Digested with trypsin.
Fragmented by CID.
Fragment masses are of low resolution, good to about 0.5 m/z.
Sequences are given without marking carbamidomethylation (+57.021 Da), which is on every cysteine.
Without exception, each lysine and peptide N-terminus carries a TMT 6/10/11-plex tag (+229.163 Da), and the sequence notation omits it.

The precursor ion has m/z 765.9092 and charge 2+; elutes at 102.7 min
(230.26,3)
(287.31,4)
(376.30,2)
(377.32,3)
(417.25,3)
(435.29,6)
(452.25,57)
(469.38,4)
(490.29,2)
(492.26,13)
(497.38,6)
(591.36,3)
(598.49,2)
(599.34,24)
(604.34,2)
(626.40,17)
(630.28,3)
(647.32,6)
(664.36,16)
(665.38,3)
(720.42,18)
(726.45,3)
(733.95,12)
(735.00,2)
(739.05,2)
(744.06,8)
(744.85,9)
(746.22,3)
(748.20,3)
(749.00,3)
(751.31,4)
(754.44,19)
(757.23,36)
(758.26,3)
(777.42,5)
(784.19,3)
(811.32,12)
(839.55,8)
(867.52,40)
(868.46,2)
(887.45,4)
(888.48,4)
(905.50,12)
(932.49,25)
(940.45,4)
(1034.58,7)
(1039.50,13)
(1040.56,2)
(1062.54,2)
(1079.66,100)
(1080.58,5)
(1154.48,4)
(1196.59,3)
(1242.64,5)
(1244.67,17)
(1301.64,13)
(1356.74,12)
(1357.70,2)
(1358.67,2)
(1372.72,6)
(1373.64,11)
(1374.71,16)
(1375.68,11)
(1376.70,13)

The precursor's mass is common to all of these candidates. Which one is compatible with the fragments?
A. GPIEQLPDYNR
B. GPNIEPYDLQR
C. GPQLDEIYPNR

The answer is GPIEQLPDYNR, option A.

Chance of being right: 0.99
Explained peaks: y3 (452.25), y5 (664.36), y6 (777.42), y7 (905.50), y8 (1034.58), y10 (1244.67), b1 (287.31), b3 (497.38), b4 (626.40), b5 (754.44), b6 (867.52), b8 (1079.66), b9 (1242.64), b10 (1356.74), y3-NH3 (435.29), y5-NH3 (647.32), y7-H2O (887.45), b8-NH3 (1062.54), a3 (469.38), a4 (598.49), a5 (726.45), a6 (839.55), precursor-H2O++ (757.23), y5 M+1 (665.38), b6 M+1 (868.46), b8 M+1 (1080.58), b10 M+1 (1357.70)